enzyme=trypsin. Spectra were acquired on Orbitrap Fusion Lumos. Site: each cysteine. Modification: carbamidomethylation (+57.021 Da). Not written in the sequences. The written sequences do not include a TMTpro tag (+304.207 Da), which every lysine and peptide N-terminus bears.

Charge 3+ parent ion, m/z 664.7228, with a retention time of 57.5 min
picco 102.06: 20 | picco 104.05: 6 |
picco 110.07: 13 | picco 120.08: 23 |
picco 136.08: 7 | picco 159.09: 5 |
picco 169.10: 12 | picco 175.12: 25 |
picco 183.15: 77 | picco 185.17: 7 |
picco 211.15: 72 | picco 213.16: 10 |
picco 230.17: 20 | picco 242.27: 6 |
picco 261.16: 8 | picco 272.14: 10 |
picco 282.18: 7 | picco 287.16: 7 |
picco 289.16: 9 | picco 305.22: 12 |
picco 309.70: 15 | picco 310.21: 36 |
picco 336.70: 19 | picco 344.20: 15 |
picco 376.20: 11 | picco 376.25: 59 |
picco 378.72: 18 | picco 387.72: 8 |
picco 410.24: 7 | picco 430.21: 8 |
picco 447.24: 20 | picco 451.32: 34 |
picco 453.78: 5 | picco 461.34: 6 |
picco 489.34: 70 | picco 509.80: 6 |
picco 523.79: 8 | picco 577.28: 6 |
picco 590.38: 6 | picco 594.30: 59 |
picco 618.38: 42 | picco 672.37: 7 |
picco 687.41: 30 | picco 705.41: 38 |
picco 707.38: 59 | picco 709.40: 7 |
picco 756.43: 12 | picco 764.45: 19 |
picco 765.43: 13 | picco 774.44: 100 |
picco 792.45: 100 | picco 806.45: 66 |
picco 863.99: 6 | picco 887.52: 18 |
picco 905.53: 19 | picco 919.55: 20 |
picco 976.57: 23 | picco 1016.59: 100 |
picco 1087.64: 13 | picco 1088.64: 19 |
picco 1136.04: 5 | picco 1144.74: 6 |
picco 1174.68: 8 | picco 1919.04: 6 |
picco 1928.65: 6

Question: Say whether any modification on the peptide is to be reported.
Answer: The answer is no.

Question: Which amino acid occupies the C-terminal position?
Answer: Arginine (R).

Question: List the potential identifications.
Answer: ALESSIAPIVIFASNR, 99%

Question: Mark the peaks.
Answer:
- 792.45: b5
- 1016.59: y9
- 774.44: b5-H2O
- 183.15: internal PI-CO
- 211.15: internal PI
- 489.34: b2
- 806.45: y7
- 594.30: y5
- 376.25: b1
- 707.38: y6
- 618.38: b3
- 705.41: b4
- 310.21: internal PIV
- 687.41: b4-H2O
- 175.12: y1
- 976.57: b7
- 120.08: immonium F
- 102.06: immonium E
- 919.55: y8
- 447.24: y4
- 764.45: a5
- 905.53: b6
- 887.52: b6-H2O
- 1087.64: y10
- 169.10: internal AP
- 305.22: tag ion
- 376.20: y3
- 272.14: y2-NH3
- 213.16: internal IV
- 289.16: y2
- 261.16: internal IF
- 430.21: y4-NH3
- 185.17: internal IV-CO
- 282.18: internal IAP
- 577.28: y5-NH3
- 461.34: a2
- 590.38: a3

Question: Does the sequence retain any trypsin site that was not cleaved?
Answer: No missed cleavages.